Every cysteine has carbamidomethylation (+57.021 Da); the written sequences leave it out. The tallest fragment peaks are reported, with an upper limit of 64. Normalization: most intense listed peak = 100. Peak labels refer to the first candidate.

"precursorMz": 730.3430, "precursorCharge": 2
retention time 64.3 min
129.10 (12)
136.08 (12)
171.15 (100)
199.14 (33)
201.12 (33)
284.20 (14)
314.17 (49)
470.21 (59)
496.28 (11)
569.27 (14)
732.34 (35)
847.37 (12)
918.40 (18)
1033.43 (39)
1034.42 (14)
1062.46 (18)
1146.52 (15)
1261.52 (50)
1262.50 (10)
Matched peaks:
* 470.21 = y3 +CYK
* 569.27 = y4 +V
* 732.34 = y5 +Y
* 847.37 = y6 +D
* 918.40 = y7 +A
* 1033.43 = y8 +D
* 1146.52 = y9 +I
* 1261.52 = y10 +D
* 199.14 = b2 +VV
* 314.17 = b3 +D
* 129.10 = y1-18
* 171.15 = a2
* 136.08 = imm(Y)
Suggested sequence: VVDIDADYVCYK
Reliability: 0.99
Elemental formula: C65H98N14O22S | Theoretical neutral mass: 1458.6701 Da | Error: +0.9 ppm | Share of listed intensity explained: 82% | Bonds covered: 8 of 11 | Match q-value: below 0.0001 | Protein's organism: Streptococcus mutans | Order taken from the database: C10-K12

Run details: Sample: Streptococcus mutans serotype C. Sample conditions: material: cytoplasmic membrane; medium: Terleckyj defined medium; genotype: sfp deletion. The proteins were cleaved with trypsin. Measurements were performed with Q Exactive HF as the instrument.